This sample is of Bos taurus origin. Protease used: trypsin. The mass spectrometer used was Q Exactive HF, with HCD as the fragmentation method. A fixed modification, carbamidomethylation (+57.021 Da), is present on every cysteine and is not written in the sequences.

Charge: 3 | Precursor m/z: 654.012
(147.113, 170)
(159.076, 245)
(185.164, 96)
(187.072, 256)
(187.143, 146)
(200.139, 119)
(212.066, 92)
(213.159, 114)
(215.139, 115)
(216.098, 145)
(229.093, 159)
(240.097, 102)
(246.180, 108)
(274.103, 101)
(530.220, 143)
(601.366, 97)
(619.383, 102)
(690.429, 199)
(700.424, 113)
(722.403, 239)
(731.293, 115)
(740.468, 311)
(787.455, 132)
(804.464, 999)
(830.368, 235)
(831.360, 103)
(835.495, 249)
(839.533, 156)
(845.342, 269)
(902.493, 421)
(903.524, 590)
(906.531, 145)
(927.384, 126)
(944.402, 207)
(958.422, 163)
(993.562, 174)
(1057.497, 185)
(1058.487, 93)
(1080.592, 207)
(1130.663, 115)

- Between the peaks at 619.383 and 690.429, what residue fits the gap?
  Subtraction gives 71.046, which matches the residue mass of alanine (A) (71.037).

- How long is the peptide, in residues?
  Residue count: 18.

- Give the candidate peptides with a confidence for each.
  DASQQSNVNLVNAM[Oxidation]LLVK, probability 0.99

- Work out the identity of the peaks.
  804.464 y7 | 903.524 y8 | 740.468 y7-64 | 187.072 b2 | 159.076 a2 | 830.368 b8 | 944.402 b9 | 690.429 y6 | 1057.497 b10 | 147.113 y1 | 839.533 y8-64 | 216.098 internal-SQ | 530.220 b5 | 927.384 b9-17 | 1130.663 y10 | 731.293 b7 | 213.159 internal-LV | 246.180 y2 | 619.383 y5 | 274.103 b3 | 185.164 internal-LV-28

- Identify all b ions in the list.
  b2, b3, b5, b7, b8, b9 and b10.

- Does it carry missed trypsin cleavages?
  No, none.

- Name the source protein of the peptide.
  D-3-phosphoglycerate dehydrogenase (PHGDH, Q5EAD2), residues 381 to 398.

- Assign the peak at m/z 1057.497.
  Assignment for m/z 1057.497: b10, i.e. the first 10 residues (DASQQSNVNL), charge 1+.